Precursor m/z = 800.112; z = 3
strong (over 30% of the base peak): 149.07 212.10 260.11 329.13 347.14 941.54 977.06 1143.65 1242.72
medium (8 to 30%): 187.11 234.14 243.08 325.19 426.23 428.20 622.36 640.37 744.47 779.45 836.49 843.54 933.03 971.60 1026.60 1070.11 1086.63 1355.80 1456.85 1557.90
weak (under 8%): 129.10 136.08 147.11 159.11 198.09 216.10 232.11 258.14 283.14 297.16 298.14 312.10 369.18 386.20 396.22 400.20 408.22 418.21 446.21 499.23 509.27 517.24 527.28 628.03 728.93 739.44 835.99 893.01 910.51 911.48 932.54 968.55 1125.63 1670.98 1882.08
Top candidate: MQSVAPNLTTLVGDQVGARLISK [0.99]
Modified residues: none
Monoisotopic mass: 2397.3050 Da
Intensity explained: 87%
Bond coverage: 17 of 22
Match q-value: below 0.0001
Source protein: Nucleolar protein 56 (LOC113494788, A0A7E5VL44)
Organism: Trichoplusia ni
Neutral mass: 2397.314 Da
Peak annotations:
129.10,y1-18
147.11,y1
159.11,int(SV-28)
187.11,int(SV)
198.09,int(QS-18)
212.10,int(PN)
216.10,int(QS)
232.11,a2
234.14,y2
243.08,b2-17
258.14,int(SVA)
260.11,b2
283.14,int(APN)
325.19,int(PNL)
329.13,b3-18
347.14,b3
386.20,int(QSVA)
396.22,int(APNL)
418.21,a4
426.23,int(PNLT)
428.20,b4-18
446.21,b4
499.23,b5-18
517.24,b5
527.28,int(PNLTT)
640.37,int(PNLTTL)
728.93,y14(2+)
744.47,y7
779.45,y15(2+)
835.99,y16(2+)
836.49,y16(2+)+i
843.54,y8
893.01,y17(2+)
932.54,y18-18(2+)
933.03,y18-17(2+)
941.54,y18(2+)
968.55,y19-17(2+)
971.60,y9
977.06,y19(2+)
1026.60,y20(2+)
1070.11,y21(2+)
1086.63,y10
1125.63,y11-18
1143.65,y11
1242.72,y12
1355.80,y13
1456.85,y14
1557.90,y15
1670.98,y16
1882.08,y18

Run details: The biological material was derived from Trichoplusia ni. Digestion enzyme: trypsin. Instrument = Orbitrap Exploris 480; fragmentation = HCD.